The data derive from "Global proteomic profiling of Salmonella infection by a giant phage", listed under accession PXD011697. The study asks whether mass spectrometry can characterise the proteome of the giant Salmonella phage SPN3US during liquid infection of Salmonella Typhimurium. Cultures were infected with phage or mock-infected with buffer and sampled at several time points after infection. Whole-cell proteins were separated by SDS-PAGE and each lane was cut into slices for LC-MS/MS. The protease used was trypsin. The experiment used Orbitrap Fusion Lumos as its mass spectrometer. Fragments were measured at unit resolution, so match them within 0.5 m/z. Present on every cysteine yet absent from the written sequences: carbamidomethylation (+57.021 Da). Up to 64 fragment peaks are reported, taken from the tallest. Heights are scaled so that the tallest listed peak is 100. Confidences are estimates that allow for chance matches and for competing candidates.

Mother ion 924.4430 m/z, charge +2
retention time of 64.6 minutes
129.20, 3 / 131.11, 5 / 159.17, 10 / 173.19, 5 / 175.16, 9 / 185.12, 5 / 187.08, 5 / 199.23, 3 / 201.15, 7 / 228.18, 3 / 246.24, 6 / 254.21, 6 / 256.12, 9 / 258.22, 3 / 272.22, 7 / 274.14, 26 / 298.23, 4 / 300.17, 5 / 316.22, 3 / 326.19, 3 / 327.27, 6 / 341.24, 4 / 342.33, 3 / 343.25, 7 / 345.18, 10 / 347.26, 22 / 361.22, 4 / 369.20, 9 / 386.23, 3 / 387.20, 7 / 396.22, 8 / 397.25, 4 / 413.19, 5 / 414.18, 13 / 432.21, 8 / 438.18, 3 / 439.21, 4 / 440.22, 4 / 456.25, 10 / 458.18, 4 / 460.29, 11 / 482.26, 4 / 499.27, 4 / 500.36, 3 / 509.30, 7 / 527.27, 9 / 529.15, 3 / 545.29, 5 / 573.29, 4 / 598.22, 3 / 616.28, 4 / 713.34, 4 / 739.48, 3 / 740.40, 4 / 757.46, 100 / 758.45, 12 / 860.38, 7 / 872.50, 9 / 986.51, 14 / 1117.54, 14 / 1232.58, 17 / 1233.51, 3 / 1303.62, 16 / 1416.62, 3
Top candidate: SADASLADMNDPSLITAR, probability 99%
Mods: none | Chemical formula: C75H126N22O30S | Precursor error: -0.9 ppm | Share of listed intensity explained: 67% | Cleavages seen: 14 of 17 | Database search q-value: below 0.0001 | Measured neutral mass: 1846.871 Da | Stretches of unproven order: S1-A2, P12-S13, T16-A17
What each peak is: a2 131.11; b2 159.17; y1 175.16; y2-18 228.18; b3-18 256.12; b3 274.14; b4-18 327.27; b4 345.18; y3 347.26; b5-18 414.18; b5 432.21; y4 460.29; b6-18 527.27; b6 545.29; y5 573.29; b7-18 598.22; b7 616.28; b8-18 713.34; y7-18 739.48; y7-17 740.40; y7 757.46; y7 13C 758.45; y8 872.50; y9 986.51; y10 1117.54; y11 1232.58; y11 13C 1233.51; y12 1303.62